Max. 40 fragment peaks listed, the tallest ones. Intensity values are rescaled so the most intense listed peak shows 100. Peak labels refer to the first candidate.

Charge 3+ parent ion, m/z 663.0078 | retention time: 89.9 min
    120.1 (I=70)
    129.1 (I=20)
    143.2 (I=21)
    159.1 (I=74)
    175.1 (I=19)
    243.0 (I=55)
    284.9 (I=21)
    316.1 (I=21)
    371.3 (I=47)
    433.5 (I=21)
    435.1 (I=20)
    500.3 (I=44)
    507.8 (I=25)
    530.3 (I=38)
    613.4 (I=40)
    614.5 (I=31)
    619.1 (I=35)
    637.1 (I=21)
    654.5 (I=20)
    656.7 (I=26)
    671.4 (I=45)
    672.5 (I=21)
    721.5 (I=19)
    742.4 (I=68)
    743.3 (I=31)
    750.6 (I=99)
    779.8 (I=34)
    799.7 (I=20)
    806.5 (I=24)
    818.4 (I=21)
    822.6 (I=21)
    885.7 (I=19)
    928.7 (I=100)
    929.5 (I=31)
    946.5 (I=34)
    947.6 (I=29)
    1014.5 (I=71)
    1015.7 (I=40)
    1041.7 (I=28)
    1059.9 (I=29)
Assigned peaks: y1 +R 175.1, y3 +PV 371.3, y4 +E 500.3, y5 +L 613.4, y6 +E 742.4, y7 +W 928.7, y8 +L 1041.7, b2++ +HF 143.2, b6 671.4, b7 +F 818.4, b8 +Q 946.5, b9++ +L 530.3, imm. F 120.1, imm. W 159.1, b6 isotope 672.5, y6 isotope 743.3, y7 isotope 929.5
Candidate: HFIDTGFQLWELEPVR
Certainty: 0.99
Other candidates: none in contention
Modified residues: none
Elemental formula: C94H135N23O25
Theoretical neutral mass: 1985.9999 Da
Matched intensity: 50%
Measured neutral mass: 1986.002 Da

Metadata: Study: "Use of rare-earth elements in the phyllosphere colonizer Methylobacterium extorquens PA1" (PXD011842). Sample origin: Methylorubrum extorquens PA1. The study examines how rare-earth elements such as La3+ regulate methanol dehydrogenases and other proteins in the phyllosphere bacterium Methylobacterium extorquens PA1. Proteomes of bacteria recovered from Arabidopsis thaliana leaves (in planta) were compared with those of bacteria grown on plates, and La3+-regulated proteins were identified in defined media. Recorded for this sample: strain: PA1; material: bacterial cells. Digest: trypsin. Acquisition: HCD on Orbitrap Fusion. Low-resolution MS/MS; allow 0.5 m/z on fragment masses.